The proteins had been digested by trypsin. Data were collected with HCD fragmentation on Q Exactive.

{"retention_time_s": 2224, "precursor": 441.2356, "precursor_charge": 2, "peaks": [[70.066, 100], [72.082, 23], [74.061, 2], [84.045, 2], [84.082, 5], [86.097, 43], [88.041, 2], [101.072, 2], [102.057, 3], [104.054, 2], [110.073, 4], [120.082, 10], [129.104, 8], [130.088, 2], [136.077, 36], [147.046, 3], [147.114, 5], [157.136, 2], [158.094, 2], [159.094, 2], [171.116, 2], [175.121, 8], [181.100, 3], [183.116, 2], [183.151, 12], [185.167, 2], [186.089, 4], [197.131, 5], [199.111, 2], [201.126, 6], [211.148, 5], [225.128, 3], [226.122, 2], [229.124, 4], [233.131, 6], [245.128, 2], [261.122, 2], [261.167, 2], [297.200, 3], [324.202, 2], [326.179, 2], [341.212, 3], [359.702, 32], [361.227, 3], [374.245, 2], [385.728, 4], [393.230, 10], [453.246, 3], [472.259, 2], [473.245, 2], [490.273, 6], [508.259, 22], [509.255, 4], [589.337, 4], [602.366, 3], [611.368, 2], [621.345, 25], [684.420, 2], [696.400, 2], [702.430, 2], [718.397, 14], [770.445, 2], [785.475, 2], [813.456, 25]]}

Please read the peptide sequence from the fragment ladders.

The precursor at m/z 441.2356 with charge 2+ has a neutral mass of 880.457 Da.

The y-ion series, read from the C-terminus, with a start of 19.018 (water plus a proton):
y1 175.121: +156.103 = R
y3 393.230: +218.109 = maybe A + F; order not shown
y4 508.259: +115.029 = D
y5 621.345: +113.086 = L/I
y6 718.397: +97.052 = P
Delta mass, final y ion to intact peptide (MH+): 163.07 = Y

Combined: YPLD{218.109}R. These steps give only the mass of each gap. Read L as L or I.

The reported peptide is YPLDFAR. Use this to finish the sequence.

FA weighs 218.106, for the gap of 218.109.
Total: 880.444 Da calculated, 880.457 Da from the precursor.

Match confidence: good, 95%
Fragment annotation: 70.066 is imm(P) | 86.097 is imm(L/I) | 88.041 is imm(D) | 120.082 is imm(F) | 136.077 is imm(Y) | 158.094 is y1-NH3 | 175.121 is y1 | 183.151 is int PL-CO | 211.148 is int PL | 233.131 is a2 | 261.122 is b2 | 359.702 is y6++ | 393.230 is y3 | 473.245 is int PLDF | 508.259 is y4 | 621.345 is y5 | 718.397 is y6